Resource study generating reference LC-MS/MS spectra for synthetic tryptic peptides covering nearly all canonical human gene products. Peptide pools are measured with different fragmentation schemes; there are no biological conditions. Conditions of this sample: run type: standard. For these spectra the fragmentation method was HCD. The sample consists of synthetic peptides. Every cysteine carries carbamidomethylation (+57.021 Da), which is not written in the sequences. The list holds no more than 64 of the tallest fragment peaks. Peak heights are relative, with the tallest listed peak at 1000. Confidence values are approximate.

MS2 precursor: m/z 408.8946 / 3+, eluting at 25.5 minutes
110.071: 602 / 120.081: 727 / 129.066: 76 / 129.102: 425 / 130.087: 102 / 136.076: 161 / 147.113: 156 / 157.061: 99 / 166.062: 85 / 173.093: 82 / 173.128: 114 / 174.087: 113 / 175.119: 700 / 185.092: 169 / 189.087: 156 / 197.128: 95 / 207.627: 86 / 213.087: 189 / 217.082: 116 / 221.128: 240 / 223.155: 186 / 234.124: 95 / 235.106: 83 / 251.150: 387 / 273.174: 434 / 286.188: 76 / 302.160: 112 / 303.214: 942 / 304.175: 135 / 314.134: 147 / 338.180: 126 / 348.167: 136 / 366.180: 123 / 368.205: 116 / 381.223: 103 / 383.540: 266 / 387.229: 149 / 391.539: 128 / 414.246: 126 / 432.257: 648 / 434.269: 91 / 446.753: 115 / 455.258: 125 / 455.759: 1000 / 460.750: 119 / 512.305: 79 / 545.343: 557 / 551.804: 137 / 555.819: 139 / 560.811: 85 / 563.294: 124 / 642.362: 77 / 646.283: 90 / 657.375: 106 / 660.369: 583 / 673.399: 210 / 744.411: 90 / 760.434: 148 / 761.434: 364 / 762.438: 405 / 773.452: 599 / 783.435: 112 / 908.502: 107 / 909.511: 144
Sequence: NSLHLDLEKR (firm)
Mods: none
Chemical formula: C52H89N17O17
Mass error: -0.2 ppm
Residues whose order the peaks leave open: none
Marked peaks: H immonium at 110.07, a2 at 174.09, y1 at 175.12, y3-H2O^2 at 207.63, int(LH-CO) at 223.16, int(LH) at 251.15, y4^2 at 273.17, y2-NH3 at 286.19, y2 at 303.21, y7^3 at 304.18, int(SLH) at 338.18, int(HLD) at 366.18, y6^2 at 387.23, y3-H2O at 414.25, y3 at 432.26, y7-H2O^2 at 446.75, y7^2 at 455.76, y8^2 at 512.31, y4 at 545.34, y9^2 at 555.82, y5-H2O at 642.36, y5 at 660.37, y6 at 773.45